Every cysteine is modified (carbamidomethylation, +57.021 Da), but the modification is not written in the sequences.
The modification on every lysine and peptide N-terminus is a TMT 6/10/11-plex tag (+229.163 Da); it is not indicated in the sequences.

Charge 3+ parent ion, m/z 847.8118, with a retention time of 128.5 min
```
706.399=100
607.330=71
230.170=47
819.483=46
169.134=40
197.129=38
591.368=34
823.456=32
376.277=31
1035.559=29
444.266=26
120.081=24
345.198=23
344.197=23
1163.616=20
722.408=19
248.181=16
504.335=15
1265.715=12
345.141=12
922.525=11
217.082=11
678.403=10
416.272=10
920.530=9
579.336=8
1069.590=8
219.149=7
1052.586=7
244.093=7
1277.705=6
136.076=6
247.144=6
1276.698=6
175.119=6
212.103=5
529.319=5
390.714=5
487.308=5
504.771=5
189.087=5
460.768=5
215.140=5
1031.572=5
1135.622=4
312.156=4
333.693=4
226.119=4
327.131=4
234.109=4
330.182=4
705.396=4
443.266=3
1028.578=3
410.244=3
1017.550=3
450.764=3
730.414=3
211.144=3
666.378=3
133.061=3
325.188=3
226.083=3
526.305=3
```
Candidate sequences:
1. DVYVITDQIPVFVTMSQK - 0.99
Precursor mass error: +6.7 ppm; Share of listed intensity explained: 88%; Cleavages seen: 16 of 17; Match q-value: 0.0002
Annotated peaks: {"immonium F": 120.081, "immonium Y": 136.076, "internal PV-CO": 169.134, "internal TD-CO": 189.087, "internal PV": 197.129, "internal IP": 211.144, "internal IT": 215.140, "internal TD": 217.082, "internal VF-CO": 219.149, "whole tag": 230.170, "internal DQ": 244.093, "internal VF": 247.144, "internal TDQ-H2O": 327.131, "internal PVF": 344.197, "internal TDQ": 345.141, "b_1+": 345.198, "y_1+": 376.277, "a_2+": 416.272, "internal PVFV": 443.266, "b_2+": 444.266, "y_2-NH3+": 487.308, "y_2+": 504.335, "a_3+": 579.336, "y_3+": 591.368, "b_3+": 607.330, "a_4+": 678.403, "b_4+": 706.399, "y_4+": 722.408, "b_5+": 819.483, "y_5+": 823.456, "b_6+": 920.530, "y_6+": 922.525, "b_7-H2O+": 1017.550, "b_7+": 1035.559, "y_7+": 1069.590, "a_8+": 1135.622, "b_8+": 1163.616, "y_9+": 1265.715, "b_9+": 1276.698, "b_9+ isotope": 1277.705}

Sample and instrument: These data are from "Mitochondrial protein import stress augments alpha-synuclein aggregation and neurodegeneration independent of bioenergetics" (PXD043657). Species: Mus musculus. Experimental condition: material: spinal cord, Triton X-100 insoluble fraction; extract: 0.5% Triton X-100 insoluble fraction. Cleavage enzyme: trypsin. Recorded on Orbitrap Fusion Lumos.